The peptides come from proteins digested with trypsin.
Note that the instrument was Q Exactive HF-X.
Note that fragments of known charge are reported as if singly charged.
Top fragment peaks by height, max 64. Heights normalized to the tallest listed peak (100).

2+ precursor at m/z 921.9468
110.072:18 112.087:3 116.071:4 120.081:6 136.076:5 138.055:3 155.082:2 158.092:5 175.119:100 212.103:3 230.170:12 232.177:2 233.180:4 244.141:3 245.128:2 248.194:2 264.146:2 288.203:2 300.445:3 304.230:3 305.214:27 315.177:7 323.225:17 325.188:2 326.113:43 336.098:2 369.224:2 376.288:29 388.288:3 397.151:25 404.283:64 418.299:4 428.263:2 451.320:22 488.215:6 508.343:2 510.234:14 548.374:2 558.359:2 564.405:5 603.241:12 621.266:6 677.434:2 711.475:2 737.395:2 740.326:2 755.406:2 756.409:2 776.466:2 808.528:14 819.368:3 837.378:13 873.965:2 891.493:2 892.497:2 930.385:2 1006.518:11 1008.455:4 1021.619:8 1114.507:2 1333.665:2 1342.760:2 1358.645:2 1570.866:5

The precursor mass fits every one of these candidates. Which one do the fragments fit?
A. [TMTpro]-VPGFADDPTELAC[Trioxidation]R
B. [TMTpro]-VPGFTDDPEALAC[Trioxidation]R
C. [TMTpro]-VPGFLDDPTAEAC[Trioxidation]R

A.

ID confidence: highly likely, 90%
Peak annotations: imm. R-NH3 112.087, imm. F 120.081, int(PG) 155.082, y1-NH3 158.092, y1 175.119, cleaved tag 305.214, y2 326.113, a1 376.288, y3 397.151, b1 404.283, int(PGFAD) 488.215, y4 510.234, b3 558.359, int(PGFADD) 603.241, y5-H2O 621.266, y6 740.326, b5 776.466, y7-H2O 819.368, y7 837.378, b6 891.493, b7 1006.518, b10 1333.665